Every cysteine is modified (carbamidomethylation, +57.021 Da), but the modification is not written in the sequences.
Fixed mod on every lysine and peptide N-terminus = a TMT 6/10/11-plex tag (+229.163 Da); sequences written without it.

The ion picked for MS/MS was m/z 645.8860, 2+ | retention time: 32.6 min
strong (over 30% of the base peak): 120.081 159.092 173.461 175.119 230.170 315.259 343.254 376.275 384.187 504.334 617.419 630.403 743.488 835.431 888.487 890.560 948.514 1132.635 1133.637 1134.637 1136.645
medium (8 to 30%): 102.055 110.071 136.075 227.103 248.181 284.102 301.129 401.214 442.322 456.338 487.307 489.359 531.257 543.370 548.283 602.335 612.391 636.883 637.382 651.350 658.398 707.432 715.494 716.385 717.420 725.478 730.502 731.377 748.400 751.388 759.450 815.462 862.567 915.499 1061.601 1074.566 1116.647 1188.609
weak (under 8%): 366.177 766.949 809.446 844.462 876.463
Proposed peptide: ILSSIFPER [very strong]
Modified residues: only the fixed ones
Precursor mass error: +2.2 ppm
Intensity explained: 51%
Bonds covered: 7 of 8
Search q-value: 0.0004
Species: Homo sapiens
Stretches of unproven order: P7-E8
Matched peaks: {"230.170": "cleaved tag", "948.514": "y8", "175.119": "y1", "743.488": "b5", "890.560": "b6", "384.187": "y3-NH3", "343.254": "b1", "835.431": "y7", "630.403": "b4", "315.259": "a1", "120.081": "imm F", "1116.647": "b8", "456.338": "b2", "731.377": "y6-NH3", "637.382": "precursor-H2O 2+ M+1", "401.214": "y3", "725.478": "b5-H2O", "748.400": "y6", "543.370": "b3", "531.257": "y4-NH3", "636.883": "precursor-H2O 2+", "227.103": "int. PE", "612.391": "b4-H2O", "715.494": "a5", "548.283": "y4", "102.055": "imm E"}

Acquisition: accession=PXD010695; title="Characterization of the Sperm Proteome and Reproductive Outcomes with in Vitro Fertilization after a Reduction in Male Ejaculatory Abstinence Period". The sample under study is from Homo sapiens. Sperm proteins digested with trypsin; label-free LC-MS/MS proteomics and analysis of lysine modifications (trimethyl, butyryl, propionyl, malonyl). Protease: trypsin. Mass spectrometer: Orbitrap Fusion. Fragmentation method: HCD.